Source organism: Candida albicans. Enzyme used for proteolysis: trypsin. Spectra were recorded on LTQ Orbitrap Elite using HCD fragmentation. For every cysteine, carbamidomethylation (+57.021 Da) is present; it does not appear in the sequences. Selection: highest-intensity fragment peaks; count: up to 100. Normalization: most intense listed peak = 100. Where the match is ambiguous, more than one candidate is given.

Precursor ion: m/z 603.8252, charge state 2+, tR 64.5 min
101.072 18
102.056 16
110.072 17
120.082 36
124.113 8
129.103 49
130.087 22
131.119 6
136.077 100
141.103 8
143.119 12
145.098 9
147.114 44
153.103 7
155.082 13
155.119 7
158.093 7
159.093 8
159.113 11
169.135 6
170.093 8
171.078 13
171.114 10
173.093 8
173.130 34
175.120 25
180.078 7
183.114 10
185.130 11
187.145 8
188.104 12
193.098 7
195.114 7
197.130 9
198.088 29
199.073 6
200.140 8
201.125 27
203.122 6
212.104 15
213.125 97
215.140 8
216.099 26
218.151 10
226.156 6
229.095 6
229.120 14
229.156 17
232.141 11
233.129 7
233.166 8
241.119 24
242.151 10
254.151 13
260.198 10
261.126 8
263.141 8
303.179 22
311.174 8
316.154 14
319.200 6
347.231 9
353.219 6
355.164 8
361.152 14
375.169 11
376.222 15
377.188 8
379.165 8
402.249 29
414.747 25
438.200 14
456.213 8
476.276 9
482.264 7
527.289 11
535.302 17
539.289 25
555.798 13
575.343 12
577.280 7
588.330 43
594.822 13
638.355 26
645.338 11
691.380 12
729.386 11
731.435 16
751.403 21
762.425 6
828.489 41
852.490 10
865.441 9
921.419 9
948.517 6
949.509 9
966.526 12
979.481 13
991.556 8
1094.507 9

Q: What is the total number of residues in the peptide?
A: Number of residues: 11.

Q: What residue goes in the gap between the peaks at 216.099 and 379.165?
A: The residue matching the gap of 163.066 is tyrosine (Y), residue mass 163.063.

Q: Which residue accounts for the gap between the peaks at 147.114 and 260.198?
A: The observed gap, 113.084, agrees with the residue mass of leucine or isoleucine (L/I), 113.084.

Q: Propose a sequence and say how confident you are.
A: QSYPGVVESLK
Reliability: very strong
Alternative assignments: none in contention

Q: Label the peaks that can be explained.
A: a1 at 101.072; immonium E at 102.056; y1-H2O at 129.103; y1-NH3 at 130.087; immonium Y at 136.077; y1 at 147.114; a2 at 188.104; b2-H2O at 198.088; b2-NH3 at 199.073; b2 at 216.099; internal PGV at 254.151; y2 at 260.198; internal VES at 316.154; y3 at 347.231; internal PGVV at 353.219; b3-H2O at 361.152; b3 at 379.165; y8^2 at 414.747; y4 at 476.276; internal PGVVE at 482.264; y5 at 575.343; precursor-H2O^2 at 594.822; y7 at 731.435; y8 at 828.489; y9 at 991.556

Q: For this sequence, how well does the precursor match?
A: Referenced to the computed m/z of 603.8219, the error is +5.5 ppm.

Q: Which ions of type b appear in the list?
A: b2 and b3.

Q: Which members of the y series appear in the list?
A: y1, y2, y3, y4, y5, y7, y8 and y9.